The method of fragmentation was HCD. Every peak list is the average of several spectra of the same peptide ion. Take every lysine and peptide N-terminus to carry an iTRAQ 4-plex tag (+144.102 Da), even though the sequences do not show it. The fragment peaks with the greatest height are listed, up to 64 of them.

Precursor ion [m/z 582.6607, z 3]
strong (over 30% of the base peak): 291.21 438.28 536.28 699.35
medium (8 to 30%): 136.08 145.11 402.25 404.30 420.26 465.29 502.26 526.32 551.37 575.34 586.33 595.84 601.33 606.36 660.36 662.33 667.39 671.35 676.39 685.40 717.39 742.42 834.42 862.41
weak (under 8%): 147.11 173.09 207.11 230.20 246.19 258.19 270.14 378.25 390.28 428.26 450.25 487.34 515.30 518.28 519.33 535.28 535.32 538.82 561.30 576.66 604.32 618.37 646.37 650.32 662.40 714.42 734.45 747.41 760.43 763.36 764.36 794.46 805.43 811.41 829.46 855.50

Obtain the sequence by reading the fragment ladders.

A neutral mass of 1744.960 Da follows from the precursor at m/z 582.6607 with charge 3+.

y series, reading in from the C-terminus, initial value water plus a proton (19.018):
y1 291.21: +272.19 = K(+144.10)
y2 438.28: +147.07 = F
y3 575.34: +137.06 = H
y4 676.39: +101.05 = T
y5 805.43: +129.04 = E
Spacing between the final y ion and MH+: 940.54 = a stretch of undetermined residues

b series, N-terminal end first, starting from the mass of a proton (1.007):
b1 258.19: +257.18 = L/I with the terminal +144.10
b3 502.26: +244.07 = a gap (could be D + E, or M(+15.99) + P, in either order)
b4 601.33: +99.07 = V
b5 714.42: +113.09 = L/I

From b 714.42, y 805.43 and the neutral mass: 227.12 = a gap (could be A + R, or L/I + N, or Q + V, in either order)

Combined: L<gap 244.07>VL<gap 227.12>ETHFK. These steps give only the mass of each gap. L is written for L/I.

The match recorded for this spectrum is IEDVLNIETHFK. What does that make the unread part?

Gap 244.07 -> ED (244.070)
Gap 227.12 -> NI (227.127)
The peptide's calculated mass is 1744.960 Da.

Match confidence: near certain
Ion assignments: 291.21 is y1, 438.28 is y2, 575.34 is y3, 676.39 is y4, 805.43 is y5, 258.19 is b1, 502.26 is b3, 601.33 is b4, 714.42 is b5, 230.20 is a1, 576.66 is prec-H2O+++, 145.11 is intact tag